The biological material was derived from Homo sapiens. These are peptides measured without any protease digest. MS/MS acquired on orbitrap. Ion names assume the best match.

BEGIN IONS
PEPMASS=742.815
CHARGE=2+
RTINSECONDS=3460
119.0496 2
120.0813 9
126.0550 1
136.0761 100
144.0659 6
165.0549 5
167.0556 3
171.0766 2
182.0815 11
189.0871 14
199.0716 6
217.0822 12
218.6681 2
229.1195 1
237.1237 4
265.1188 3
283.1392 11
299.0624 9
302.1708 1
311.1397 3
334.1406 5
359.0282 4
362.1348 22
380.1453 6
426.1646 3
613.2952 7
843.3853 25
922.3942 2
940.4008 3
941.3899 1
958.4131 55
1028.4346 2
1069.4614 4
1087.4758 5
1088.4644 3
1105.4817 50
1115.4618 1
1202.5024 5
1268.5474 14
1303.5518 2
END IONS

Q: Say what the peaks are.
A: y1 at 182.0815; y5 at 613.2952; y7 at 843.3853; y8 at 958.4131; y9 at 1105.4817; y10 at 1268.5474; b2 at 217.0822; b3 at 380.1453; b8 at 1028.4346; b9 at 1115.4618; b10 at 1202.5024; b11 at 1303.5518; y2-H2O at 265.1188; y8-H2O at 940.4008; y8-NH3 at 941.3899; y9-H2O at 1087.4758; y9-NH3 at 1088.4644; b2-H2O at 199.0716; b3-H2O at 362.1348; a2 at 189.0871; int YF at 311.1397; int YFD at 426.1646; imm(F) at 120.0813; imm(Y) at 136.0761

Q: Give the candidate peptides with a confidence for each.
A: DTYFDTERSSTY (prob. 99%)

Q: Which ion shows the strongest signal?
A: The peak at m/z 136.0761 is assigned to imm(Y), which represents the immonium ion of tyrosine.

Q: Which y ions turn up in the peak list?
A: y1, y5, y7, y8, y9 and y10.

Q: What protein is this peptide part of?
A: Beta-secretase 2 (BACE2, Q9Y5Z0), residues 127 to 138.